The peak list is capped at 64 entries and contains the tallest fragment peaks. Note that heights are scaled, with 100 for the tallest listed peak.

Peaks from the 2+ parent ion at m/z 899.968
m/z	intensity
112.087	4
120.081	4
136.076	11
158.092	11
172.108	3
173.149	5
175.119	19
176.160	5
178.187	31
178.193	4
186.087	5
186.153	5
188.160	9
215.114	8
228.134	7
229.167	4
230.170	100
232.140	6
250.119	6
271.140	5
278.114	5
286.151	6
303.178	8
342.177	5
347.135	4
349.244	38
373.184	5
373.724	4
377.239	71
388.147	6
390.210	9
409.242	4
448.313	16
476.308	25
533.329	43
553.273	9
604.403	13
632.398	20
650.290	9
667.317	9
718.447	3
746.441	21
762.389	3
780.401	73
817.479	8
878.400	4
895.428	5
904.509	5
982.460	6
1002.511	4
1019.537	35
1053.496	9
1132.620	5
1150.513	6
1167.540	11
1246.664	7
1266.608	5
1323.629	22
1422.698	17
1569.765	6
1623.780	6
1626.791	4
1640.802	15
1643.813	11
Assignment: (tmt)-FVGVNASDINYSAGR
Estimated probability: 99%
Close rivals: n/a
Modifications: a TMT 6/10/11-plex tag on the N-terminus
Chemical formula: C76[13C]4H124N21[15N]O25
Backbone bonds with an ion: 14 of 14
Taxon: Homo sapiens
Observed mass: 1797.921 Da
Order taken from the database: none
Matched peaks:
112.087	4	imm R-NH3
120.081	4	imm F
136.076	11	imm Y
158.092	11	y1-NH3+
172.108	3	none
173.149	5	none
175.119	19	y1+
176.160	5	none
178.187	31	none
178.193	4	none
186.087	5	int NA
186.153	5	none
188.160	9	none
215.114	8	y2-NH3+
228.134	7	int IN
229.167	4	none
230.170	100	whole tag
232.140	6	y2+
250.119	6	int NY-CO
271.140	5	int GVN
278.114	5	int NY
286.151	6	y3-NH3+
303.178	8	y3+
342.177	5	int GVNA
347.135	4	none
349.244	38	a1+
373.184	5	y4-NH3+
373.724	4	none
377.239	71	b1+
388.147	6	int NASD
390.210	9	y4+
409.242	4	none
448.313	16	a2+
476.308	25	b2+
533.329	43	b3+
553.273	9	y5+
604.403	13	a4+
632.398	20	b4+
650.290	9	y6-NH3+
667.317	9	y6+
718.447	3	a5+
746.441	21	b5+
762.389	3	y7-H2O+
780.401	73	y7+
817.479	8	b6+
878.400	4	y8-NH3+
895.428	5	y8+
904.509	5	b7+
982.460	6	y9+
1002.511	4	b8-NH3+
1019.537	35	b8+
1053.496	9	y10+
1132.620	5	b9+
1150.513	6	y11-NH3+
1167.540	11	y11+
1246.664	7	b10+
1266.608	5	y12+
1323.629	22	y13+
1422.698	17	y14+
1569.765	6	none
1623.780	6	none
1626.791	4	none
1640.802	15	none
1643.813	11	none

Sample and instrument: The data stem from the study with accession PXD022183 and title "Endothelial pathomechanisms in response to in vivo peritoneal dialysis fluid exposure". Organism: Homo sapiens. The sample was digested using trypsin. The peptide ions were fragmented by HCD; the mass spectrometer was Q Exactive.